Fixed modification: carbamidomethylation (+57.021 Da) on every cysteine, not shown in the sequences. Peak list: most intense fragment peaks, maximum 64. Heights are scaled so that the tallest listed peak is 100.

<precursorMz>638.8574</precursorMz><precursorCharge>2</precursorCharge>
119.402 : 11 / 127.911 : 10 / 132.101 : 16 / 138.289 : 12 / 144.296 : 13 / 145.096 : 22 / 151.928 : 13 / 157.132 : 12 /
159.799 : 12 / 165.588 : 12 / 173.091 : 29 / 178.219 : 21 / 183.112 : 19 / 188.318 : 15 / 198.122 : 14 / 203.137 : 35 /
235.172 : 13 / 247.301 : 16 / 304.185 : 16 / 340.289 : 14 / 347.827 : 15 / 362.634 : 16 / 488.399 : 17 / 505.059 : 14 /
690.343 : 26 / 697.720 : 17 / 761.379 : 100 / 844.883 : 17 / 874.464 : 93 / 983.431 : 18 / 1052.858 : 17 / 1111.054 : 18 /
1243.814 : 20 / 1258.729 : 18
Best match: KADDFLAIVTAI
Conf.: confident, 99%
Could also be: none
Modified residues: none
Error: -5.6 ppm
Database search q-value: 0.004
Protein: Triosephosphate isomerase (tpiA, A5FE44)
Position in protein: 239-250
Protein's organism: Flavobacterium johnsoniae
Measured neutral mass: 1275.700 Da
Residues the ladder does not order: K1-L6
Peak labels: {"132.101": "y1", "145.096": "TA-CO internal", "173.091": "TA internal", "183.112": "b2-NH3", "203.137": "y2", "304.185": "y3", "690.343": "b6", "761.379": "b7", "874.464": "b8"}

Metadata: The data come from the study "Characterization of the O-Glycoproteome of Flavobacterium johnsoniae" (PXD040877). Species sampled: Flavobacterium johnsoniae UW101. Sample conditions: strain: UW101; material: soluble fraction; extract: SDS-PAGE gel bands, trypsin digest. The enzyme used for digestion was trypsin. MS/MS acquired on Orbitrap Fusion Lumos.